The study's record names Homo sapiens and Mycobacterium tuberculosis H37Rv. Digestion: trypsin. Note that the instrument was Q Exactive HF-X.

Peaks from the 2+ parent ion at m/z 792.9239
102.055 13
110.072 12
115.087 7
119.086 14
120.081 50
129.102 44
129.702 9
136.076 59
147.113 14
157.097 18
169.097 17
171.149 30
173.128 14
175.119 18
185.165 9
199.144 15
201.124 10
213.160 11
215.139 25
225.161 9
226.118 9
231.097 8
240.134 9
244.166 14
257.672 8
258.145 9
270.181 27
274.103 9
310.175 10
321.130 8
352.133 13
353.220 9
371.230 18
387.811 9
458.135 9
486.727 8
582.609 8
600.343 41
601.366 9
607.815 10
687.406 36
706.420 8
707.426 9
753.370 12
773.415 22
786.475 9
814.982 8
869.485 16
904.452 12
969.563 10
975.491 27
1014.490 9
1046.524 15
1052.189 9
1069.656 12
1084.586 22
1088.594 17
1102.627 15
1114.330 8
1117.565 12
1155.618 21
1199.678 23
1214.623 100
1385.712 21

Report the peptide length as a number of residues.
Residue count: 16.

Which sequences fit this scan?
1. GVLTPAAAMGDALLER (99%)

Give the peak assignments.
175.119 is y_1 | 601.366 is y_5 | 773.415 is y_7 | 904.452 is y_8 | 975.491 is y_9 | 1046.524 is y_10 | 1117.565 is y_11 | 1214.623 is y_12 | 607.815 is y_12++ | 157.097 is b_2 | 270.181 is b_3 | 371.230 is b_4 | 353.220 is b_4-H2O | 129.102 is a_2 | 240.134 is int PAA | 102.055 is immonium E

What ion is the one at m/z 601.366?
The peak at m/z 601.366 is the ion y_5, which here means the last 5 residues (ALLER), charge 1+.